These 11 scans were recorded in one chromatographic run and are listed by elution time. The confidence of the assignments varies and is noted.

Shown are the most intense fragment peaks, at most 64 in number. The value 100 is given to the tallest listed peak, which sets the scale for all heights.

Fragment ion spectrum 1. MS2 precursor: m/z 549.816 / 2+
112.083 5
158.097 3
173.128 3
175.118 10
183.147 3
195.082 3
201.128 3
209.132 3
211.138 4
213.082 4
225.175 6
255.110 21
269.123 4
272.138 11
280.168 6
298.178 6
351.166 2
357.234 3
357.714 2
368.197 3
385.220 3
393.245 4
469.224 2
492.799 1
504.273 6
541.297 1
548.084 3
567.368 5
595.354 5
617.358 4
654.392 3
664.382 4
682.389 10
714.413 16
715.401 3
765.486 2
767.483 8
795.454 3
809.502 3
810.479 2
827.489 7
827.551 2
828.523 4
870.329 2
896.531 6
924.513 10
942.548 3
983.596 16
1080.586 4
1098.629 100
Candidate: DRLPLSLER
How sure: 99%
Share of listed intensity explained: 70%
Backbone bonds with an ion: 7 of 8
Assigned peaks: y1 at 175.118, b2-17 at 255.110, b2 at 272.138, b5^2+ at 298.178, y6^2+ at 357.714, b3-17 at 368.197, b3 at 385.220, y4 at 504.273, precursor-17^2+ at 541.297, b5 at 595.354, y5 at 617.358, a6 at 654.392, b6-18 at 664.382, b6 at 682.389, y6 at 714.413, y7-18 at 809.502, y7-17 at 810.479, y7 at 827.489, b8 at 924.513, y8 at 983.596, precursor at 1098.629

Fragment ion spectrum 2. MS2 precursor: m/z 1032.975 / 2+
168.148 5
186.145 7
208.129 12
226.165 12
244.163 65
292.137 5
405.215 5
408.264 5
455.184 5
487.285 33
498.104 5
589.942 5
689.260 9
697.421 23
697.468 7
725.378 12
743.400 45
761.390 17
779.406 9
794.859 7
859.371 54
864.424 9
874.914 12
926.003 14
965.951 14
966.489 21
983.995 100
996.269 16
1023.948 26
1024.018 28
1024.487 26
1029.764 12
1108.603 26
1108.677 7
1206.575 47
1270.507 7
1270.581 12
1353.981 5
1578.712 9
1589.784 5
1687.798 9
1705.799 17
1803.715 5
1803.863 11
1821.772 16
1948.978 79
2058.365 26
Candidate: LSSS(ph)PHGIPTGSS(ph)PIGSVPK
How sure: 50%
Also possible: LS(ph)SSPHGIPTGSS(ph)PIGSVPK (15%); LSS(ph)SPHGIPTGSS(ph)PIGSVPK (10%); LSSS(ph)PHGIPTGS(ph)SPIGSVPK (10%)
Localization is not certain.
Assigned peaks (top candidate): y2 at 244.163, int PHG at 292.137, y5 at 487.285, b6 at 689.260, y7 at 697.421, b8-98 at 761.390, b8 at 859.371, y8 at 864.424, precursor-98^2+ at 983.995, precursor-18^2+ at 1023.948, y12-98 at 1108.603, y12 at 1206.575, b18 at 1821.772

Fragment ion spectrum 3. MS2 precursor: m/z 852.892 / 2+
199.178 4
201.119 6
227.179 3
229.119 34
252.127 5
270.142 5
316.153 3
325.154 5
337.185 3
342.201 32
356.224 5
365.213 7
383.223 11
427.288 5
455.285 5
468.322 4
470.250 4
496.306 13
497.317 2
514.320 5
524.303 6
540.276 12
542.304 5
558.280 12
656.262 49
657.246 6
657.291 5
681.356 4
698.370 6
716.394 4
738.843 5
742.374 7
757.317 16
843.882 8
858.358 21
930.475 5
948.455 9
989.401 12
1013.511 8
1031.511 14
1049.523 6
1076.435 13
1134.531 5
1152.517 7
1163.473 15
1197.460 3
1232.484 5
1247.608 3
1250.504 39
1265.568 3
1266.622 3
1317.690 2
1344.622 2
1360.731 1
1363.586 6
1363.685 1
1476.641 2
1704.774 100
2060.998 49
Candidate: VELLSSSMTTPTSS(ph)GK
How sure: 55%
Also possible: VELLSSSMTTPTS(ph)SGK (30%); VELLSSSMTTPT(ph)SSGK (10%)
Localization is not certain.
Assigned peaks (top candidate): b2 at 229.119, b3 at 342.201, b4 at 455.285, b5-18 at 524.303, y6-98 at 558.280, y6 at 656.262, b7-18 at 698.370, b7 at 716.394, y14^2+ at 738.843, y7 at 757.317, precursor-18^2+ at 843.882, y8 at 858.358, b9-18 at 930.475, b9 at 948.455, y9 at 989.401, b10-18 at 1031.511, b10 at 1049.523, y10 at 1076.435, y12-98 at 1152.517, y11 at 1163.473, y12-18 at 1232.484, b12 at 1247.608, y12 at 1250.504, y13 at 1363.586, y14 at 1476.641, precursor at 1704.774

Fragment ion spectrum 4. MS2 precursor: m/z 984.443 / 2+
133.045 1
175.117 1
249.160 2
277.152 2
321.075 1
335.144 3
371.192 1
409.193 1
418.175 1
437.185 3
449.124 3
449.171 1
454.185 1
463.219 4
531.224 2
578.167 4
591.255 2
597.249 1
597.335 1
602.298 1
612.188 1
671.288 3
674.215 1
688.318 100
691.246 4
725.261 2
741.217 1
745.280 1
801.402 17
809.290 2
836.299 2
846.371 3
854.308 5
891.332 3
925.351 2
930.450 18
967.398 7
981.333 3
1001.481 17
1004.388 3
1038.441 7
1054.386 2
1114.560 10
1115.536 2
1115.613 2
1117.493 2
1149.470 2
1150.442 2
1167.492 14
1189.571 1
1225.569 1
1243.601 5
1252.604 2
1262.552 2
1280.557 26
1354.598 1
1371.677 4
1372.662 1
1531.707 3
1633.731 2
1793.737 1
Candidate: LYC(cam)C(cam)QELAEIPQQC(cam)R
How sure: 99%
Share of listed intensity explained: 86%
Backbone bonds with an ion: 12 of 14
Assigned peaks: y1 at 175.117, a2 at 249.160, b2 at 277.152, y2 at 335.144, int QEL at 371.192, a3 at 409.193, b3 at 437.185, int C(cam)C(cam)Q at 449.124, int C(cam)QEL at 531.224, int C(cam)C(cam)QE at 578.167, y4 at 591.255, int YC(cam)C(cam)Q at 612.188, y5-17 at 671.288, y5 at 688.318, b5 at 725.261, y6 at 801.402, b6-18 at 836.299, y13^2+ at 846.371, b6 at 854.308, y7 at 930.450, b7 at 967.398, y8 at 1001.481, b8 at 1038.441, y9 at 1114.560, b9-18 at 1149.470, b9-17 at 1150.442, b9 at 1167.492, y10 at 1243.601, b10-18 at 1262.552, b10 at 1280.557, y11 at 1371.677, y12 at 1531.707, b13 at 1633.731, b14 at 1793.737

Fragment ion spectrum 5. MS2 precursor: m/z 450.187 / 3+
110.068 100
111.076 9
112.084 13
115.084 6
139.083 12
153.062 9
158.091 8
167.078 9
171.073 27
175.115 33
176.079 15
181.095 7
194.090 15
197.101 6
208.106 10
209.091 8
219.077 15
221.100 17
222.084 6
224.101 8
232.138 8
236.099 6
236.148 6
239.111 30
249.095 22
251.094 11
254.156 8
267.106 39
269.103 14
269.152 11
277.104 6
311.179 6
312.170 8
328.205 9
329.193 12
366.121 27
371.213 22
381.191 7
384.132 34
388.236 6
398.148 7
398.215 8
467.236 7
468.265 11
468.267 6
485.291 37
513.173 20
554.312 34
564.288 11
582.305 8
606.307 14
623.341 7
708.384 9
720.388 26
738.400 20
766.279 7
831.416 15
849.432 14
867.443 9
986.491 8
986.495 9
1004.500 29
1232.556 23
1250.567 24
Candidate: DMHEPSS(ph)PGRR
How sure: 90%
Also possible: DMHEPS(ph)SPGRR (5%)
Localization is not certain.
Share of listed intensity explained: 29%
Backbone bonds with an ion: 4 of 10
Assigned peaks (top candidate): y1-17 at 158.091, a2 at 219.077, b3-18 at 366.121, y3-17 at 371.213, b3 at 384.132, y3 at 388.236, int MHE at 398.148, y4-17 at 468.267, y4 at 485.291, b4 at 513.173, y5-98 at 554.312, y7-98 at 738.400, b7-98 at 766.279, y8-98 at 867.443, y9-98 at 1004.500

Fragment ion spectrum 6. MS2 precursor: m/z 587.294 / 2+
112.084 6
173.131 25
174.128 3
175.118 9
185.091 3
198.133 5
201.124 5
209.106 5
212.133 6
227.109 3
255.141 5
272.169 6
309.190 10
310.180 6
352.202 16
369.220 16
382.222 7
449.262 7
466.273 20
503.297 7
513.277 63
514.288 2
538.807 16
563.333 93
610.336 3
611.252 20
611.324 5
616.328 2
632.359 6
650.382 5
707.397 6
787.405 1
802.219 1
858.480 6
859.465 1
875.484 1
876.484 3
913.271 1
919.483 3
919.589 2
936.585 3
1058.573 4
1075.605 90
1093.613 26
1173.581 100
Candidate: SISRS(ph)PPPPR
How sure: 95%
Share of listed intensity explained: 46%
Backbone bonds with an ion: 6 of 9
Assigned peaks: a2 at 173.131, y1 at 175.118, b2 at 201.124, y2-17 at 255.141, y2 at 272.169, y3-17 at 352.202, y3 at 369.220, y4 at 466.273, b5-98 at 513.277, y5 at 563.333, b6-98 at 610.336, b5 at 611.252, y6-98 at 632.359, y8-98 at 875.484

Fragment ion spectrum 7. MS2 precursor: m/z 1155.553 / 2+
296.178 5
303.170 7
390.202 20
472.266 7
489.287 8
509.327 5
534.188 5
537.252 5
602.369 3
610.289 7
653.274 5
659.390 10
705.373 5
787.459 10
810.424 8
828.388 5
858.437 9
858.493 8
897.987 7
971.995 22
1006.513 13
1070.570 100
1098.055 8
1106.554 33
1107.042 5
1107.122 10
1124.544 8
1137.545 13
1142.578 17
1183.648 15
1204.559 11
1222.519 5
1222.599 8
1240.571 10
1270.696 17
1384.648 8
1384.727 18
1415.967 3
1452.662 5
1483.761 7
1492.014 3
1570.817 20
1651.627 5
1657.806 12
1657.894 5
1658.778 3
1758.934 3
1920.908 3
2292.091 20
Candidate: SIS(ph)PSTSSVNSLPDAQGLVSGAR
How sure: 90%
Also possible: S(ph)ISPSTSSVNSLPDAQGLVSGAR (5%)
Localization is not certain.
Share of listed intensity explained: 65%
Backbone bonds with an ion: 15 of 22
Assigned peaks (top candidate): y4 at 390.202, y5 at 489.287, b5-18 at 534.188, y6 at 602.369, y7 at 659.390, y8 at 787.459, y9 at 858.493, y20^2+ at 971.995, y21-98^2+ at 1006.513, y11 at 1070.570, precursor-98^2+ at 1106.554, b12-98 at 1142.578, y12 at 1183.648, b12-18 at 1222.519, b12 at 1240.571, y13 at 1270.696, y14 at 1384.727, b14 at 1452.662, y15 at 1483.761, y16 at 1570.817, y17 at 1657.894, y18 at 1758.934, b19 at 1920.908

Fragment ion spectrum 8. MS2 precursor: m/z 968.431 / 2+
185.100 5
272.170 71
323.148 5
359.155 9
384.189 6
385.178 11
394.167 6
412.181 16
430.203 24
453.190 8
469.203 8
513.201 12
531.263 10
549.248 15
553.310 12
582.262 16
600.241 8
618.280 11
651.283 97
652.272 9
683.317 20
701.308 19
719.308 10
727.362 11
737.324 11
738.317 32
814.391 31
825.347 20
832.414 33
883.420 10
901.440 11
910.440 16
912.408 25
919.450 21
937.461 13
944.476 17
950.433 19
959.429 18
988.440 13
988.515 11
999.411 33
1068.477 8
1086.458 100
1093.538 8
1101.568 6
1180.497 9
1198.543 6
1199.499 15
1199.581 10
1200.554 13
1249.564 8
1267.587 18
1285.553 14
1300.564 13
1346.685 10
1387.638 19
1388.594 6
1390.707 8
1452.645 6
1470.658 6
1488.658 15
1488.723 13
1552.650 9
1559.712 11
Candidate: SSTTATSTLSSSSSPTT(ph)PR
How sure: 98%
Share of listed intensity explained: 59%
Backbone bonds with an ion: 12 of 18
Assigned peaks: y2 at 272.170, b4-18 at 359.155, y3 at 453.190, b6 at 549.248, y5-98 at 553.310, b7-18 at 618.280, y5 at 651.283, b8-18 at 719.308, y7-98 at 727.362, b8 at 737.324, y6 at 738.317, y8-98 at 814.391, y7 at 825.347, b9-18 at 832.414, y9-98 at 901.440, precursor-98^2+ at 919.450, b10 at 937.461, precursor-18^2+ at 959.429, y9 at 999.411, y10 at 1086.458, y11-98 at 1101.568, b13 at 1198.543, b14 at 1285.553, y12 at 1300.564, y14-18 at 1470.658, y14 at 1488.658, y15 at 1559.712

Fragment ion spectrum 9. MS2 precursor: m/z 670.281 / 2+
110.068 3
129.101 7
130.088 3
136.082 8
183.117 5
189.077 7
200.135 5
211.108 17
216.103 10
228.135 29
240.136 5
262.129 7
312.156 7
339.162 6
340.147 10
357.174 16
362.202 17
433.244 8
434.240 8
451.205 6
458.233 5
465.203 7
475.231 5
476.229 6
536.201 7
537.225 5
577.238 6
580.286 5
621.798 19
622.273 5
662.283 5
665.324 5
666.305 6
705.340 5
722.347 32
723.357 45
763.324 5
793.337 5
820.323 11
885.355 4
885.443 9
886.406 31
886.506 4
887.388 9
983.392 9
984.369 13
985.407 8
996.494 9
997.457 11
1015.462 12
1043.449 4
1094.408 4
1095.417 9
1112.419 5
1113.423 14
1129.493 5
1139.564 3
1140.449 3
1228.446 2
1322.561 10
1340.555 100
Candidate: LNEYGS(ph)YASQK
How sure: 98%
Share of listed intensity explained: 29%
Backbone bonds with an ion: 5 of 10
Assigned peaks: y1-18 at 129.101, y1-17 at 130.088, b2-17 at 211.108, b2 at 228.135, b3-18 at 339.162, b3-17 at 340.147, b3 at 357.174, y3 at 362.202, y4 at 433.244, y6-98 at 665.324, y7-98 at 722.347, y7 at 820.323, y8 at 983.392, y9-18 at 1094.408, y9-17 at 1095.417, y9 at 1112.419

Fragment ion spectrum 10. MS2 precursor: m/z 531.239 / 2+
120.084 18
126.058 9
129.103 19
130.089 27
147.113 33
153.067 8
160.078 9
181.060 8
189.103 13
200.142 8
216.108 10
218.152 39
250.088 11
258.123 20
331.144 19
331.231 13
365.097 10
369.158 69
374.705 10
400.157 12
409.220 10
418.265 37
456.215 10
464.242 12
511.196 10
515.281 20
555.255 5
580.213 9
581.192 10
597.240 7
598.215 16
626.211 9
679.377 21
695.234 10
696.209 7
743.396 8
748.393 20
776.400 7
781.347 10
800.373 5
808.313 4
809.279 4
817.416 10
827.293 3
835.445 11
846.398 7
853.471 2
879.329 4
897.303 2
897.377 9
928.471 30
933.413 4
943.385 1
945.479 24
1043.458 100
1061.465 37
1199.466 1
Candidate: QSS(ph)FNSLAK
How sure: 90%
Also possible: QS(ph)SFNSLAK (10%)
Localization is not certain.
Share of listed intensity explained: 31%
Backbone bonds with an ion: 6 of 8
Assigned peaks (top candidate): y1-18 at 129.103, y1 at 147.113, y2 at 218.152, y3 at 331.231, y7-98^2+ at 374.705, y4 at 418.265, y5-17 at 515.281, y6 at 679.377, y7-98 at 748.393, b7-17 at 827.293, y8-98 at 835.445, y8 at 933.413, precursor at 1061.465

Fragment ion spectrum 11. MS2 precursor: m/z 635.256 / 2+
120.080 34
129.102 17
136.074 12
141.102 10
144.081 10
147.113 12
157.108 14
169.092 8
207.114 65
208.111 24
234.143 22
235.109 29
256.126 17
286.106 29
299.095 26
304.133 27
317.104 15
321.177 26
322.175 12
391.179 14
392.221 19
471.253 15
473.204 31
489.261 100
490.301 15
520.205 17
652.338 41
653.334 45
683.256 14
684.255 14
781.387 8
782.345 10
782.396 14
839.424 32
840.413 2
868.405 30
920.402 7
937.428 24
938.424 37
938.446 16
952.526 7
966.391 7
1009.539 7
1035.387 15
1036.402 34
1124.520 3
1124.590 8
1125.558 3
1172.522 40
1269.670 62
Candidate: SFS(ph)SEYPASSK
How sure: 98%
Share of listed intensity explained: 48%
Backbone bonds with an ion: 9 of 10
Assigned peaks: F immonium at 120.080, y1-18 at 129.102, Y immonium at 136.074, y1 at 147.113, a2 at 207.114, y2 at 234.143, b2 at 235.109, b3-98 at 304.133, y3 at 321.177, y4 at 392.221, y5-18 at 471.253, y5 at 489.261, b5-98 at 520.205, y6 at 652.338, b6-98 at 683.256, y7 at 781.387, y8 at 868.405, y9-98 at 937.428, y9 at 1035.387

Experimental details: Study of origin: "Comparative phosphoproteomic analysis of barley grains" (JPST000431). The study asks how abscisic acid signalling through protein phosphorylation changes during after-ripening, when barley seed dormancy is lost. Phosphoproteomes of embryos from barley grains were compared. Recorded for this sample: organism: Hordeum vulgare; material: seed embryo; extract: phosphopeptide enrichment (HAMMOC). Protein cleavage by trypsin. The mass spectrometer was TripleTOF 5600.